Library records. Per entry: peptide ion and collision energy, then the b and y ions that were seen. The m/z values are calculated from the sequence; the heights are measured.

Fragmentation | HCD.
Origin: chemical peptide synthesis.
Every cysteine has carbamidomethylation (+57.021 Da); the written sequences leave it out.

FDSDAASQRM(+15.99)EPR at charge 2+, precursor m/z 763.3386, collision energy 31
175.119	43	y1
272.172	999	y2
531.261	521	y9^2
632.291	782	y11^2
1254.505	217	b11

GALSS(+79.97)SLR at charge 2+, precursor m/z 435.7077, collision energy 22
129.066	120	b2
175.119	50	y1
242.150	200	b3
288.203	70	y2
329.182	70	b4
371.678	579	y6^2
407.197	10	y7^2
542.233	220	y4
629.265	999	y5
742.349	250	y6

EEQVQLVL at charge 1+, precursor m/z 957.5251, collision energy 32
259.092	126	b2
387.151	999	b3
472.313	89	y4
486.219	455	b4
614.278	329	b5
727.362	303	b6